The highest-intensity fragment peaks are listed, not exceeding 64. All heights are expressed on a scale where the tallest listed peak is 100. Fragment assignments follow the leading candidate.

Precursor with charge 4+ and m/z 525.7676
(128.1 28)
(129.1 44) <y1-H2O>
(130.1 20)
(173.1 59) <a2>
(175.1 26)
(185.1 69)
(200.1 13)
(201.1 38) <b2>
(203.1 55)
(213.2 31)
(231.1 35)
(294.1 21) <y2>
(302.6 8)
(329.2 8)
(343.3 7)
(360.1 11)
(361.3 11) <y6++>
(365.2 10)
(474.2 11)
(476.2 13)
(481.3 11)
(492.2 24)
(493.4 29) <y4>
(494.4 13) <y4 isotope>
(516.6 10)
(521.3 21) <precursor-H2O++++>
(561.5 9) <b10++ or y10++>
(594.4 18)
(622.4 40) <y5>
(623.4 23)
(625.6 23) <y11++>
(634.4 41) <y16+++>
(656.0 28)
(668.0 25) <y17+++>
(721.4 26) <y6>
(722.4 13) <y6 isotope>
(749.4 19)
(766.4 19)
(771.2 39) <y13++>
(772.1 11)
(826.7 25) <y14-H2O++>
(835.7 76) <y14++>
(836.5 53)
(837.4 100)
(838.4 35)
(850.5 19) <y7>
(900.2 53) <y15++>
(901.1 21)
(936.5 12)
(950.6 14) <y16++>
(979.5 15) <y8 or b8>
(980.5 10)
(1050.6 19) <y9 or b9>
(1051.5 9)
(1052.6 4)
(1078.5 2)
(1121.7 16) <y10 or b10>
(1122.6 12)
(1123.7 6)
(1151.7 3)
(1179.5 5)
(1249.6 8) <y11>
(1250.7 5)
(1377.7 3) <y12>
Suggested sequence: VTTEEYQKAAEEVEAKFK - 99%
Elemental formula: C93H146N22O33 | Precursor error: -0.5 ppm | Matched intensity: 47% | Bond coverage: 12 of 17 | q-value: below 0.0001 | Protein's organism: Mus musculus | Precursor neutral mass: 2099.041 Da | Order not fixed by the main ion series: K8-E11, A15-K16, F17-K18

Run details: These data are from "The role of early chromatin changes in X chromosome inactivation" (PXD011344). Sample source (organism): Mus musculus. The sample: strain: TX1072 female embryonic stem cell line or derived clone; material: embryonic stem cell nuclear extract; extract: anti-FLAG immunoprecipitation, on-bead digest. The peptides result from digestion with trypsin. Fragment spectra were generated by HCD and measured on Orbitrap Fusion. Fragment masses are of low resolution, good to about 0.5 m/z.